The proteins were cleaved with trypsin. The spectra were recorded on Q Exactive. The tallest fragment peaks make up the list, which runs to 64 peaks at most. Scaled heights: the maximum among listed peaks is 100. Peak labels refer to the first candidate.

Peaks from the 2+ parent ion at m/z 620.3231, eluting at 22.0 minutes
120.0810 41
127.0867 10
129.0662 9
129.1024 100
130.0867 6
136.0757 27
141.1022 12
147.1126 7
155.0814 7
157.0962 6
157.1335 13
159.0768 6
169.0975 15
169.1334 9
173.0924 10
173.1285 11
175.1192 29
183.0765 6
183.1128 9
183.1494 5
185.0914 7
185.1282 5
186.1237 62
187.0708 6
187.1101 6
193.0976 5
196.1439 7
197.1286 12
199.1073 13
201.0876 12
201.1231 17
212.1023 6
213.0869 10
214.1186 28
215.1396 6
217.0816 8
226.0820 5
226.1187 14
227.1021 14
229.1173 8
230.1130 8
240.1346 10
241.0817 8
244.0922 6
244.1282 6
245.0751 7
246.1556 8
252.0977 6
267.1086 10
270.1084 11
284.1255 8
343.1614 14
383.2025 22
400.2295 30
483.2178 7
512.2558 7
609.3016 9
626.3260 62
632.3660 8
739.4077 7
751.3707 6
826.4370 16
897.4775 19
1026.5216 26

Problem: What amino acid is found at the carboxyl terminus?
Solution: It is arginine (R).

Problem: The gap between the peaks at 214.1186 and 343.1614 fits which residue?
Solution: The two peaks differ by 129.0428; this matches glutamate (E), residue mass 129.0426.

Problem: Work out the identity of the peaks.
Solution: 175.1192 y1 +R | 400.2295 y3 +PQ | 626.3260 y5 +PE | 739.4077 y6 +I | 826.4370 y7 +S | 897.4775 y8 +A | 1026.5216 y9 +E | 214.1186 b2 +NV | 343.1614 b3 +E | 383.2025 y3-17 | 609.3016 y5-17 | 483.2178 b5-18 | 186.1237 a2

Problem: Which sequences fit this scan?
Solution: NVEASIPEPQR [0.99]

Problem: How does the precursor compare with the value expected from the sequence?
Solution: The m/z should be 620.3200 in theory, so the error is +4.9 ppm.

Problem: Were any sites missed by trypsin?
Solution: It has none.

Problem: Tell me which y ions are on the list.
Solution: y1, y3, y5, y6, y7, y8 and y9.